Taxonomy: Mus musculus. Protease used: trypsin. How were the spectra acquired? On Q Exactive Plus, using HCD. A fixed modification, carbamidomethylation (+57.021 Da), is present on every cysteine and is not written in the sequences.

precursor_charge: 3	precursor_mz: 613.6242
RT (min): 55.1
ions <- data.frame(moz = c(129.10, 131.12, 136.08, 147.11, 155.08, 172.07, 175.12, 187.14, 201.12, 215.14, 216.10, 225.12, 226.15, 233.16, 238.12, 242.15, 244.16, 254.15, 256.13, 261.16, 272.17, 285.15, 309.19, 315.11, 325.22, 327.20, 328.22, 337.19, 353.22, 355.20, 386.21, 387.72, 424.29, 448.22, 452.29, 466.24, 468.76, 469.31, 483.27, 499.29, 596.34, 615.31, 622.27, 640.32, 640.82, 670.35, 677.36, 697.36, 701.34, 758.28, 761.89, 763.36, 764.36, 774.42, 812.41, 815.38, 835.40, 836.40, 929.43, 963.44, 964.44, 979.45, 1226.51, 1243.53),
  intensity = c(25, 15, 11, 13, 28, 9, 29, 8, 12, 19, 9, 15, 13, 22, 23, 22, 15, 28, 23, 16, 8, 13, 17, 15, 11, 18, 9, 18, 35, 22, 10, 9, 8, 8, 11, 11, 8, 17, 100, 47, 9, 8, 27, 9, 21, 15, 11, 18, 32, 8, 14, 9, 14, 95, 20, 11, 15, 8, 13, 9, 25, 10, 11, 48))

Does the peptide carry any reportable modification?
No, nothing to report.

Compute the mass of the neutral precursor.
The calculation (m/z − 1.00728) × 3 returns 1837.851 Da.

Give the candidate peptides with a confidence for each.
IQPGTVPGCNNSMPGGPR
How sure: secure

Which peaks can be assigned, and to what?
mz,ion
175.12,y1 +R
272.17,y2 +P
386.21,y4 +GG
483.27,y5 +P
701.34,y7 +SM
815.38,y8 +N
929.43,y9 +N
1243.53,y12 +PGC
622.27,y12++
242.15,b2 +IQ
596.34,b6
466.24,y5-NH3
1226.51,y12-NH3
225.12,b2-NH3
238.12,internal PGT-H2O
254.15,internal VPG
256.13,internal PGT
315.11,internal PGC
355.20,internal PGTV

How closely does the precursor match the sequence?
The calculated m/z comes out at 613.6261, for an error of -3.0 ppm.

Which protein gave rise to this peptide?
Phospholipid phosphatase-related protein type 4 (Plppr4, Q7TME0), residues 506 to 523.